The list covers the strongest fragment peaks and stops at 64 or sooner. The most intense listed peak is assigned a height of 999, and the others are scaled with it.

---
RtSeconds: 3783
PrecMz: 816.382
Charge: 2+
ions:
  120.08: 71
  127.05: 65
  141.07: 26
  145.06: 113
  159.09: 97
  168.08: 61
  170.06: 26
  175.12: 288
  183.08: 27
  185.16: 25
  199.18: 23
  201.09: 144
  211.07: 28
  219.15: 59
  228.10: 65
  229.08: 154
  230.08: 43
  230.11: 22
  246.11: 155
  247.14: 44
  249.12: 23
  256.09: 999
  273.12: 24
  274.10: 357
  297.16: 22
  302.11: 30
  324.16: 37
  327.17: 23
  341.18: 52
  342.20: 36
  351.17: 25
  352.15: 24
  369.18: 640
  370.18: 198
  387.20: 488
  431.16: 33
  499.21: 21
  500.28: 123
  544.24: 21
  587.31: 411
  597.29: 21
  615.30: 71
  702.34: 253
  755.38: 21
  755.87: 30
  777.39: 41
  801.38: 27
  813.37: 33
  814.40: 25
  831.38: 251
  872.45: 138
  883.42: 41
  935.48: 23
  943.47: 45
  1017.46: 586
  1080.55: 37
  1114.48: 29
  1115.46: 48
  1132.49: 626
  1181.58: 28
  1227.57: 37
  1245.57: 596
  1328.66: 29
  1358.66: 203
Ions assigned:
  175.12 y1
  387.20 y3
  587.31 y5
  702.34 y6
  831.38 y7
  1017.46 y8
  1358.66 y11
  274.10 b2
  500.28 b4
  615.30 b5
  801.38 b6
  1132.49 b9
  1245.57 b10
  273.12 y2-NH3
  370.18 y3-NH3
  813.37 y7-H2O
  1115.46 y9-NH3
  256.09 b2-H2O
  369.18 b3-H2O
  597.29 b5-H2O
  1114.48 b9-H2O
  1227.57 b10-H2O
  145.06 a1
  246.11 a2
  302.11 internal DW
  342.20 internal ILD
  431.16 internal DWE
  544.24 internal LDWE
  159.09 Imm-W
Proposed sequence: (cam)-DTILDWEDSLPDR (prob. 0.55); alternatively D(cam)TILDWEDSLPDR (prob. 0.15)

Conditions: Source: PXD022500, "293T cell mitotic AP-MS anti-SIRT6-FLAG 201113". The analysed material came from Homo sapiens. The sample: strain: HEK293T; material: cells; treatment: paclitaxel (mitotic arrest); time: mitosis; medium: DMEM with 10% fetal bovine serum; extract: anti-FLAG immunoprecipitation, in-gel digest. The protease here was trypsin. Peptides were fragmented with HCD and the spectra were recorded on Q Exactive HF.